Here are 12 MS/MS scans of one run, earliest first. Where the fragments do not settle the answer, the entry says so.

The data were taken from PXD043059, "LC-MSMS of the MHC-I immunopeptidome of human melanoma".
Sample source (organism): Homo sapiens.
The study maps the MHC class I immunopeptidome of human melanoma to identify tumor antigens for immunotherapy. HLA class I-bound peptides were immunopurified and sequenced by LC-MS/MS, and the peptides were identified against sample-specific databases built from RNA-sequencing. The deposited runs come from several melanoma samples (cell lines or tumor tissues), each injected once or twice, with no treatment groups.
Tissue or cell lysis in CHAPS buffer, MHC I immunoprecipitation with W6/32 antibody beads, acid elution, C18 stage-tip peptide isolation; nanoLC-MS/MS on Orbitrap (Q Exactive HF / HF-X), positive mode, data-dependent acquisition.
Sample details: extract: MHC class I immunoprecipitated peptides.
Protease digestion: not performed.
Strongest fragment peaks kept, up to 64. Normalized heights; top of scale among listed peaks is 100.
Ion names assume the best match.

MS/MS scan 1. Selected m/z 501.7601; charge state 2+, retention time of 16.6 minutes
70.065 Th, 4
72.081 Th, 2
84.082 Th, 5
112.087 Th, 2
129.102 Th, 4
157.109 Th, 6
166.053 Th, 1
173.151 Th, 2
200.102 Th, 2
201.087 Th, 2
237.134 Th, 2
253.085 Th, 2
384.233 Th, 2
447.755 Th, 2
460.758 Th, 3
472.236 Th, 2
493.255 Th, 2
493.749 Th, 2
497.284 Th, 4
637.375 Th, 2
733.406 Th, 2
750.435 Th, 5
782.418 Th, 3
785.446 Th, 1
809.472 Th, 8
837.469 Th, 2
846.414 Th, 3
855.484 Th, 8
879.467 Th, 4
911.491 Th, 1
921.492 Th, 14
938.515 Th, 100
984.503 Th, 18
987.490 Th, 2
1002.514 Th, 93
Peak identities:
- 166.053: y1
- 253.085: y2
- 846.414: y8
- 497.284: b5
- 750.435: b7
- 837.469: b8
- 782.418: y8-64
- 237.134: b2-17
- 733.406: b7-17
- 809.472: a8
- 1002.514: parent
- 70.065: imm. P
- 112.087: imm. R-17
Peptide call: RPTAAPRSM[+15.9949]
ID confidence: 90%
Close rivals: nothing close
Modified residues: oxidation on M9
Elemental formula: C40H71N15O13S
Calculated monoisotopic mass: 1001.5076 Da
Backbone bonds with an ion: 4 of 8
From protein: Anillin (ANLN, Q9NQW6)
Taxon: Homo sapiens

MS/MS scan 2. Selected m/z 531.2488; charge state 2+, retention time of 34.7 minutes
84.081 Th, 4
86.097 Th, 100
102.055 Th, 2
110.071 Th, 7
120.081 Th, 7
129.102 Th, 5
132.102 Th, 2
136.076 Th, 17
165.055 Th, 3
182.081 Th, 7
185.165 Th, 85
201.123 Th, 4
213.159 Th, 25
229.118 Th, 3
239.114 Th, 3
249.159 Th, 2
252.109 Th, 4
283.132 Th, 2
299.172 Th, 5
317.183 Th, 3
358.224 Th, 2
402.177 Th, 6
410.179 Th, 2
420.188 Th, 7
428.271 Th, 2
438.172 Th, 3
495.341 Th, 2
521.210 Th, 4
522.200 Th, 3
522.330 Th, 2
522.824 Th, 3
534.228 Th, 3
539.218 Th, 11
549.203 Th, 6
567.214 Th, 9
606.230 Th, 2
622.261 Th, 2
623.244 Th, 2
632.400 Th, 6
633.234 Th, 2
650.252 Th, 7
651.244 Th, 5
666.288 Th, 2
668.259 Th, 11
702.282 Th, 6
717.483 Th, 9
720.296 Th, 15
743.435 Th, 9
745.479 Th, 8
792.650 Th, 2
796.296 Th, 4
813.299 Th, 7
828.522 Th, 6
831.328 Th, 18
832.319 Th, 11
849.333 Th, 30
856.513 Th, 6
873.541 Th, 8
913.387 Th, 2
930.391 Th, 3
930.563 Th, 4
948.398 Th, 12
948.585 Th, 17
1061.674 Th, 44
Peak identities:
- 182.081: y1
- 283.132: y2
- 420.188: y3
- 534.228: y4
- 720.296: y6
- 849.333: y7
- 948.398: y8
- 213.159: b2
- 402.177: y3-18
- 702.282: y6-18
- 831.328: y7-18
- 832.319: y7-17
- 930.391: y8-18
- 185.165: a2
- 201.123: VE-28 internal
- 229.118: VE internal
- 239.114: HT internal
- 252.109: NH internal
- 438.172: GENH internal
- 86.097: imm. L/I
- 102.055: imm. E
- 110.071: imm. H
- 136.076: imm. Y
Peptide call: IVEGENHTY
ID confidence: 99%
Close rivals: nothing close
Modified residues: none
Elemental formula: C46H68N12O17
Calculated monoisotopic mass: 1060.4825 Da
Backbone bonds with an ion: 7 of 8
From protein: Filamin-A (FLNA, P21333)
Taxon: Homo sapiens
Apparently also in the isolation window: LPRKHIQGL/2 at m/z 531.33, with y1 132.102, y3 317.183, b4 495.341, b5 632.400, b6 745.479, b7 873.541, b8 930.563

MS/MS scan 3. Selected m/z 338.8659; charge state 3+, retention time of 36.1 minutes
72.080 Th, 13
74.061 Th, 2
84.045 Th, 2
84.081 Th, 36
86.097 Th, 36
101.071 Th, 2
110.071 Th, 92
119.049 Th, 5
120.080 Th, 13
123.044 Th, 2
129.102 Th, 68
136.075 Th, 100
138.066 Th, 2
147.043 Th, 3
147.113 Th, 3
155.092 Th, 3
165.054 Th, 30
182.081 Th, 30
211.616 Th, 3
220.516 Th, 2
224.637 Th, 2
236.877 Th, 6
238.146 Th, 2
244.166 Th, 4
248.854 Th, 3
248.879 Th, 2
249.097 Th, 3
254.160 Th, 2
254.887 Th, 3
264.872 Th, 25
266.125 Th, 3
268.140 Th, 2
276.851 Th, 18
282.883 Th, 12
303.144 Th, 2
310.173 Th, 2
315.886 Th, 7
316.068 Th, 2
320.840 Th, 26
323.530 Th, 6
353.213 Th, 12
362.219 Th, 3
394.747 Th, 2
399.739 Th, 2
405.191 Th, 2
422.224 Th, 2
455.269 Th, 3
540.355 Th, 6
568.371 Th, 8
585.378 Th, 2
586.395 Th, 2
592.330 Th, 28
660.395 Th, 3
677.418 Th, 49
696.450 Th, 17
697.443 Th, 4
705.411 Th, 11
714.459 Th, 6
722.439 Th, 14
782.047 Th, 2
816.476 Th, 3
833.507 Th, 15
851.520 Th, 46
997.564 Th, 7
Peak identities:
- 182.081: y1
- 310.173: y2
- 266.125: b2
- 422.224: b3
- 211.616: b3^2
- 592.330: b5
- 705.411: b6
- 353.213: b6^2
- 833.507: b7
- 249.097: b2-17
- 816.476: b7-17
- 677.418: a6
- 455.269: QRIG internal
- 84.045: imm. Q-17
- 84.081: imm. K-17
- 86.097: imm. L/I
- 101.071: imm. Q
- 110.071: imm. H
- 136.075: imm. Y
Peptide call: HQRIGLKY
ID confidence: 99%
Close rivals: nothing close
Modified residues: none
Elemental formula: C46H75N15O11
Calculated monoisotopic mass: 1013.5770 Da
Backbone bonds with an ion: 5 of 7
From protein: DNA polymerase beta (POLB, P06746)
Taxon: Homo sapiens

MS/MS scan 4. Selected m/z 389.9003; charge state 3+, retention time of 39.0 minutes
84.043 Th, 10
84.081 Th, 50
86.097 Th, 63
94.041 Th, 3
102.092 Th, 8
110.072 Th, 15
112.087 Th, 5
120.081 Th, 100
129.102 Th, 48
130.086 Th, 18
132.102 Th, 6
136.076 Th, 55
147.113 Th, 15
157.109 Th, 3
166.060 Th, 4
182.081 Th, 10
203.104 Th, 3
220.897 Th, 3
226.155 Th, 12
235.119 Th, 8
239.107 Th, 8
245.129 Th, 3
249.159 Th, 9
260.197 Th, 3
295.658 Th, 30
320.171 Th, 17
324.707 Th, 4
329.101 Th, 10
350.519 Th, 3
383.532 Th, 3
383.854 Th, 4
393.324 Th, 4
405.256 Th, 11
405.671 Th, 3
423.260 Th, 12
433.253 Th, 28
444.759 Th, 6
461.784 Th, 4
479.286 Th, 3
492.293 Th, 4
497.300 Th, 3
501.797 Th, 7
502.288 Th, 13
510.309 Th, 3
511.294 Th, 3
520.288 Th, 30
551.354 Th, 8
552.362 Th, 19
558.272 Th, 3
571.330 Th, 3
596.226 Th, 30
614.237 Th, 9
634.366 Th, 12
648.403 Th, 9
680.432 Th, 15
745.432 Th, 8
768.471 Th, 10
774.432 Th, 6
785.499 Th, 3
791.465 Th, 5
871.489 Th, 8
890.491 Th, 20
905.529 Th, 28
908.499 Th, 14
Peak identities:
- 147.113: y1
- 260.197: y2
- 423.260: y3
- 551.354: y4
- 648.403: y5
- 324.707: y5^2
- 320.171: b2
- 433.253: b3
- 520.288: b4
- 745.432: b6
- 908.499: b7
- 511.294: b8^2
- 129.102: y1-18
- 130.086: y1-17
- 890.491: b7-18
- 502.288: b8-18^2
- 405.256: a3
- 492.293: a4
- 84.081: imm. K-17
- 86.097: imm. L/I
- 112.087: imm. R-17
- 136.076: imm. Y
Peptide call: RYLSPKYIK
ID confidence: 99%
Close rivals: nothing close
Modified residues: none
Elemental formula: C56H90N14O13
Calculated monoisotopic mass: 1166.6812 Da
Backbone bonds with an ion: 7 of 8
From protein: Eukaryotic initiation factor 4A-I (EIF4A1, P60842)
Taxon: Homo sapiens

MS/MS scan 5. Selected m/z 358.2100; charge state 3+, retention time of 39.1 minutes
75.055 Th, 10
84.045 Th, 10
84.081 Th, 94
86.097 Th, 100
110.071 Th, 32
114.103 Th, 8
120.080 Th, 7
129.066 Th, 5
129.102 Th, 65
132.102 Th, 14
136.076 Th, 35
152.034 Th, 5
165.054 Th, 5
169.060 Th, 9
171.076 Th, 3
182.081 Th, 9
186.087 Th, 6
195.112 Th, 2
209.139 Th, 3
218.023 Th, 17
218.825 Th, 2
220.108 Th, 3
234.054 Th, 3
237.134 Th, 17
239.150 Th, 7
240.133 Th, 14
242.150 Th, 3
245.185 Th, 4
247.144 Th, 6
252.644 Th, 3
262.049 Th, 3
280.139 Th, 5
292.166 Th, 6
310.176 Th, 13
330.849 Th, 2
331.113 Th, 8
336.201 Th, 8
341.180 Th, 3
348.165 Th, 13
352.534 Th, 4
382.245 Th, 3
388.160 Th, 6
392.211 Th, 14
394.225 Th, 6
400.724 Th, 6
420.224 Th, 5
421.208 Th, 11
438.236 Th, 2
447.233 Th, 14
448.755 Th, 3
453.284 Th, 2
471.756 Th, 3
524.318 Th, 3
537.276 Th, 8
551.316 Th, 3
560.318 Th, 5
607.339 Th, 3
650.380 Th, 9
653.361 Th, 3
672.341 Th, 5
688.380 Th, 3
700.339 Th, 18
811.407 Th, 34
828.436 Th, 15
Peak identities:
- 132.102: y1
- 245.185: y2
- 382.245: y3
- 453.284: y4
- 524.318: y5
- 653.361: y6
- 292.166: b2
- 828.436: b7
- 811.407: b7-17
- 352.534: parent-17^3
- 280.139: AAH internal
- 421.208: YKE internal
- 84.045: imm. E-18
- 84.081: imm. K-17
- 86.097: imm. L/I
- 110.071: imm. H
- 136.076: imm. Y
Peptide call: KYKEAAHLL
ID confidence: 99%
Close rivals: nothing close
Modified residues: none
Elemental formula: C50H81N13O13
Calculated monoisotopic mass: 1071.6077 Da
Backbone bonds with an ion: 7 of 8

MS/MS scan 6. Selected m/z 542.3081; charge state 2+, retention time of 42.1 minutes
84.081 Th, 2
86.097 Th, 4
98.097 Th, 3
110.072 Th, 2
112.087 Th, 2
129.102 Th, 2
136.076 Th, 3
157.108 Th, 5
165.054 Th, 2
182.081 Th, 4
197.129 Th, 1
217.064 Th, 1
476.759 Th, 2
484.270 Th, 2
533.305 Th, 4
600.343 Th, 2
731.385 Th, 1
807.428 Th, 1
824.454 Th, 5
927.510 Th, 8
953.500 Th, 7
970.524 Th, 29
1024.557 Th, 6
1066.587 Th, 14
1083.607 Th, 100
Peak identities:
- 600.343: y5
- 731.385: y6
- 927.510: y8
- 484.270: b4
- 824.454: b7
- 476.759: b8^2
- 807.428: b7-17
- 533.305: parent-18^2
- 1083.607: parent
- 86.097: imm. L/I
- 112.087: imm. R-17
Peptide call: RPVMPSRQI
ID confidence: 90%
Close rivals: nothing close
Modified residues: none
Elemental formula: C46H82N16O12S
Calculated monoisotopic mass: 1082.6019 Da
Backbone bonds with an ion: 5 of 8
From protein: FAS-associated factor 1 (FAF1, Q9UNN5)
Taxon: Homo sapiens

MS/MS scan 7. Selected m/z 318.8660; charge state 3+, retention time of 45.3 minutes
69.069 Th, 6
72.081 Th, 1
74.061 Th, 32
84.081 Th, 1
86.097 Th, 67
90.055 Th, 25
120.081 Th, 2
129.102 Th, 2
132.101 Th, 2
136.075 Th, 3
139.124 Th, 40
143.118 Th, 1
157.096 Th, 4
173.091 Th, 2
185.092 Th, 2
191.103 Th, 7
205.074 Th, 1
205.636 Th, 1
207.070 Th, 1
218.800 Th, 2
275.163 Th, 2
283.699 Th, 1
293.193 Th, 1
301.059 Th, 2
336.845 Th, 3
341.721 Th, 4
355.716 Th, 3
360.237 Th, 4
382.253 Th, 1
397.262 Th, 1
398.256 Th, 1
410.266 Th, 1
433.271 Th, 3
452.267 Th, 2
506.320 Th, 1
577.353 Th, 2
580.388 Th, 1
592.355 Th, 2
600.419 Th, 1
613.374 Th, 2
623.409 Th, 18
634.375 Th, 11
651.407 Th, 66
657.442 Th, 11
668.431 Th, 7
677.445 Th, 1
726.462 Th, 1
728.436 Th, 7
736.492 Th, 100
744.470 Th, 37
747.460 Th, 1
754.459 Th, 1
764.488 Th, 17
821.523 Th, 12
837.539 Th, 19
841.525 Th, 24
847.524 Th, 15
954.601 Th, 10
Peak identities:
- 90.055: y1
- 191.103: y2
- 410.266: b3
- 205.636: b3^2
- 651.407: b6
- 764.488: b7
- 433.271: b8^2
- 173.091: y2-18
- 506.320: b4-17
- 577.353: b5-17
- 634.375: b6-17
- 747.460: b7-17
- 847.524: b8-18
- 623.409: a6
- 736.492: a7
- 74.061: imm. T
- 86.097: imm. L/I
Peptide call: RPRIAGITA
ID confidence: 98%
Close rivals: nothing close
Modified residues: none
Elemental formula: C41H75N15O11
Calculated monoisotopic mass: 953.5770 Da
Backbone bonds with an ion: 4 of 8
From protein: Conserved oligomeric Golgi complex subunit 2 (COG2, Q14746)
Taxon: Homo sapiens

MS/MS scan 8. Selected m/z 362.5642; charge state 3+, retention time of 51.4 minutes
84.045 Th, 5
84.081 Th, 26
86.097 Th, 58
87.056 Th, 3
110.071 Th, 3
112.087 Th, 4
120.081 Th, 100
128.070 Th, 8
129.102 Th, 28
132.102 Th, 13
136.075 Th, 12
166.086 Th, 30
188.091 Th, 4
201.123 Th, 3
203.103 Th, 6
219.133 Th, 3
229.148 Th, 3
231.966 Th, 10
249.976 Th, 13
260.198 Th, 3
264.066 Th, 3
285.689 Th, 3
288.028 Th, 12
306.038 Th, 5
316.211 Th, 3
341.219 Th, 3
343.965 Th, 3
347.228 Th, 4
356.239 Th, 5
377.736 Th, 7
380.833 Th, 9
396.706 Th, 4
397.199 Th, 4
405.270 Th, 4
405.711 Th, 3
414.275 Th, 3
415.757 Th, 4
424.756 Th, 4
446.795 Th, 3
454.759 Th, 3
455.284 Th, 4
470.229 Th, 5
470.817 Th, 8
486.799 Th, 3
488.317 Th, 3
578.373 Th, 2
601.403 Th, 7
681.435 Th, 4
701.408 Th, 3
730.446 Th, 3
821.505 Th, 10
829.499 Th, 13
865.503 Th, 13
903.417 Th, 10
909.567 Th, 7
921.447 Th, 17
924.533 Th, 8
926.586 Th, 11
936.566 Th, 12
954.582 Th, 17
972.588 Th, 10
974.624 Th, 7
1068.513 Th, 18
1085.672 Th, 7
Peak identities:
- 132.102: y1
- 219.133: y2
- 488.317: y4
- 601.403: y5
- 730.446: y6
- 356.239: b3
- 377.736: b6^2
- 954.582: b8
- 201.123: y2-18
- 936.566: b8-18
- 926.586: a8
- 1085.672: parent
- 84.045: imm. E-18
- 84.081: imm. K-17
- 86.097: imm. L/I
- 112.087: imm. R-17
Peptide call: RAKEIRLSL
ID confidence: 99%
Close rivals: nothing close
Modified residues: none
Elemental formula: C47H88N16O13
Calculated monoisotopic mass: 1084.6717 Da
Backbone bonds with an ion: 6 of 8
From protein: Kinesin-like protein KIF18B (KIF18B, Q86Y91)
Taxon: Homo sapiens

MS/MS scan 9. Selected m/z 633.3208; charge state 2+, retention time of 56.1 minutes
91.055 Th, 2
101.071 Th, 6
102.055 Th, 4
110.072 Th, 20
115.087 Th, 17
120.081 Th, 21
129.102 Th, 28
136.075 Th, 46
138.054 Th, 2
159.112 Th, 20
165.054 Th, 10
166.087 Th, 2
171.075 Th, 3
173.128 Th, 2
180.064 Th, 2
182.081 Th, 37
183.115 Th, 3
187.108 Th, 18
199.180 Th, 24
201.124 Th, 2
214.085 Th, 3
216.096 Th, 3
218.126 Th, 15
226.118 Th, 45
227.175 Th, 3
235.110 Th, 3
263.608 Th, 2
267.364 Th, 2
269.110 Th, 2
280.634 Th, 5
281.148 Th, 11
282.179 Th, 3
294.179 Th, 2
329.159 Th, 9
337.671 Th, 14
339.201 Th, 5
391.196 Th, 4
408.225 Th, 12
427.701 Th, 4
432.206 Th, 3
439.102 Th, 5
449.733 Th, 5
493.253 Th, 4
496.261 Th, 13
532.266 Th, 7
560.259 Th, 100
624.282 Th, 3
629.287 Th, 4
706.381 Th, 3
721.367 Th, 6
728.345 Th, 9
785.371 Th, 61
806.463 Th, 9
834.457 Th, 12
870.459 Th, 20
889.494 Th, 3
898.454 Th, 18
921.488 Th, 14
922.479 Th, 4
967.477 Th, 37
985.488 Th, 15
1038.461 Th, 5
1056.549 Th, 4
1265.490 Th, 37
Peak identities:
- 182.081: y1
- 281.148: y2
- 706.381: y6
- 432.206: b3
- 560.259: b4
- 329.159: b5^2
- 785.371: b6
- 898.454: b7
- 449.733: b7^2
- 985.488: b8
- 493.253: b8^2
- 496.261: b4-64
- 834.457: b7-64
- 921.488: b8-64
- 967.477: b8-18
- 532.266: a4
- 870.459: a7
- 159.112: SV-28 internal
- 173.128: IS-28 internal
- 187.108: SV internal
- 201.124: IS internal
- 226.118: QP internal
- 339.201: PQI internal
- 101.071: imm. Q
- 136.075: imm. Y
Peptide call: RM[+15.9949]QQPQISVY
ID confidence: 99%
Close rivals: nothing close
Modified residues: oxidation on M2
Elemental formula: C54H88N16O17S
Calculated monoisotopic mass: 1264.6234 Da
Backbone bonds with an ion: 7 of 9
From protein: Polyhomeotic-like protein 3 (PHC3, Q8NDX5)
Taxon: Homo sapiens

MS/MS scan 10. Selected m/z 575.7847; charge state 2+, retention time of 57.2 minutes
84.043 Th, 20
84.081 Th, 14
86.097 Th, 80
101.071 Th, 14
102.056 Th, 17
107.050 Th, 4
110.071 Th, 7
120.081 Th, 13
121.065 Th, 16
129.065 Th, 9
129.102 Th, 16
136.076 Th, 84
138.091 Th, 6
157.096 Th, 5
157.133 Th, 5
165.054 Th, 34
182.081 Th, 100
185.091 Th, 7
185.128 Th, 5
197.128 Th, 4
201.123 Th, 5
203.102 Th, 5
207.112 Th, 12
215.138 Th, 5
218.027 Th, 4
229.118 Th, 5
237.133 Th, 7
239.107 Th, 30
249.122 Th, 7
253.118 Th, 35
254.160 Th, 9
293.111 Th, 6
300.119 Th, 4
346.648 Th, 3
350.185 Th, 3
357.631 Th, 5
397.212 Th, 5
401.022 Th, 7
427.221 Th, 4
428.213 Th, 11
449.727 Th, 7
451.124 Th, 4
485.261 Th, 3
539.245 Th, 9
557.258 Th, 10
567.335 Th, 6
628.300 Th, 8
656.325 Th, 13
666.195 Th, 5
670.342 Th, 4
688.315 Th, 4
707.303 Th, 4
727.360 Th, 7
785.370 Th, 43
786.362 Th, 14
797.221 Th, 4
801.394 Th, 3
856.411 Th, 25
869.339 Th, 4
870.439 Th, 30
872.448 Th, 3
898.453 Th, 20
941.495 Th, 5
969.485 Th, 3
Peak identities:
- 182.081: y1
- 253.118: y2
- 185.091: b2
- 300.119: b3
- 428.213: b4
- 557.258: b5
- 656.325: b6
- 785.370: b7
- 898.453: b8
- 449.727: b8^2
- 969.485: b9
- 539.245: b5-18
- 157.096: a2
- 941.495: a9
- 157.133: IA-28 internal
- 185.128: IA internal
- 201.123: EV-28 internal
- 229.118: EV internal
- 84.043: imm. E-18
- 84.081: imm. K-17
- 86.097: imm. L/I
- 102.056: imm. E
- 136.076: imm. Y
Peptide call: PSDKEVEIAY
ID confidence: 99%
Close rivals: nothing close
Modified residues: none
Elemental formula: C51H79N11O19
Calculated monoisotopic mass: 1149.5554 Da
Backbone bonds with an ion: 8 of 9
From protein: Chloride intracellular channel protein 4 (CLIC4, Q9Y696)
Taxon: Homo sapiens

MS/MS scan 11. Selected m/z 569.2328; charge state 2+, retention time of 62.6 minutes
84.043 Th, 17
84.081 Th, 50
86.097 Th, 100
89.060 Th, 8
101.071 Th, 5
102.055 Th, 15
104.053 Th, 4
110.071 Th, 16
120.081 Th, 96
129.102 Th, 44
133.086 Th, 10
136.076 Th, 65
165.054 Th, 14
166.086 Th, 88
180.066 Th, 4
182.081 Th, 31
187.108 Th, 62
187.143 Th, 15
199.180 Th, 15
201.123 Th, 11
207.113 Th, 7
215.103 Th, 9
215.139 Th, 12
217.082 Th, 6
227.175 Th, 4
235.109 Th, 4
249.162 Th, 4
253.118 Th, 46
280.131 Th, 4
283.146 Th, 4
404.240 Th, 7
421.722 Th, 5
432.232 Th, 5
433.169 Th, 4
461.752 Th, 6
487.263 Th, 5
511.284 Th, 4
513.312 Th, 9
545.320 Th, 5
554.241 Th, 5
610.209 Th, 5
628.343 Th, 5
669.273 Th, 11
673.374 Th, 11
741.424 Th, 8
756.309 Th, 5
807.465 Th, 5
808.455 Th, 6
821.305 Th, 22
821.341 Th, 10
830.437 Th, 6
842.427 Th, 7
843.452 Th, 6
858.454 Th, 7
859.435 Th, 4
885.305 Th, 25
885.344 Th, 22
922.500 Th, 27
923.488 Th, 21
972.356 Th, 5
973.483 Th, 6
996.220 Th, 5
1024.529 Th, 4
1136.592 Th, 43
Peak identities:
- 166.086: y1
- 253.118: y2
- 554.241: b4
- 669.273: b5
- 756.309: b6
- 885.344: b7
- 235.109: y2-18
- 84.043: imm. E-18
- 84.081: imm. K-17
- 102.055: imm. E
- 104.053: imm. M
- 120.081: imm. F
Peptide call: KMFM[+15.9949]DSESF
ID confidence: 65%
Close rivals: KM[+15.9949]FMDSESF, 30%
From protein: Phosphatidylinositide phosphatase SAC2 (INPP5F, Q9Y2H2)
Taxon: Homo sapiens
Apparently also in the isolation window: RQFLQGQNF/2 at m/z 569.29, with y2 280.131, b3 432.232, b4 545.320, b5 673.374, b7 858.454

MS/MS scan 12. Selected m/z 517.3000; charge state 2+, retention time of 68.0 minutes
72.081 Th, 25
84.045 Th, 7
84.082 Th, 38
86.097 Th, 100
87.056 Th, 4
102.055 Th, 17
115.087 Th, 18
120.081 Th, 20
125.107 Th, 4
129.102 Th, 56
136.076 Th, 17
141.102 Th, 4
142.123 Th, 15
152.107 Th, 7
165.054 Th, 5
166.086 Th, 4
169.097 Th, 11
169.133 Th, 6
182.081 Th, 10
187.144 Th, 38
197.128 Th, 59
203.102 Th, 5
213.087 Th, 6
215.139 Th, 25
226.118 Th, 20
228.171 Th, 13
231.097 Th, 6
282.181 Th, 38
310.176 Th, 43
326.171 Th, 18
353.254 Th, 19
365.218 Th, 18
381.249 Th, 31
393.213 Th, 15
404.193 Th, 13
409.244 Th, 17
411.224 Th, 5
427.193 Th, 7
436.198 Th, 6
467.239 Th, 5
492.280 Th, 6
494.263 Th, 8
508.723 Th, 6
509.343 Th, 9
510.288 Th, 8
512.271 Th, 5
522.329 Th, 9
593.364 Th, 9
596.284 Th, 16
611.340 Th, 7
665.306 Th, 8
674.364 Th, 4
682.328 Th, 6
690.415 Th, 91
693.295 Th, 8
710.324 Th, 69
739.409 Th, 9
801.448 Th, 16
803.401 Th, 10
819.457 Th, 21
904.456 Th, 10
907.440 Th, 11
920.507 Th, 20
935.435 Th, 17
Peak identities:
- 182.081: y1
- 310.176: y2
- 409.244: y3
- 522.329: y4
- 593.364: y5
- 690.415: y6
- 819.457: y7
- 920.507: y8
- 215.139: b2
- 512.271: b5
- 801.448: y7-18
- 197.128: b2-18
- 326.171: b3-18
- 494.263: b5-18
- 187.144: a2
- 141.102: PA-28 internal
- 169.097: PA internal
- 203.102: TE-28 internal
- 213.087: TE-18 internal
- 228.171: VK internal
- 231.097: TE internal
- 282.181: PAL internal
- 381.249: PALV internal
- 411.224: EPAL internal
- 509.343: PALVK internal
- 72.081: imm. V
- 84.045: imm. E-18
- 84.082: imm. K-17
- 86.097: imm. L/I
- 102.055: imm. E
- 136.076: imm. Y
Peptide call: LTEPALVKY
ID confidence: 99%
Close rivals: nothing close
Modified residues: none
Elemental formula: C49H80N10O14
Calculated monoisotopic mass: 1032.5855 Da
Backbone bonds with an ion: 8 of 8
From protein: TBC1 domain family member 9 (TBC1D9, Q6ZT07)
Taxon: Homo sapiens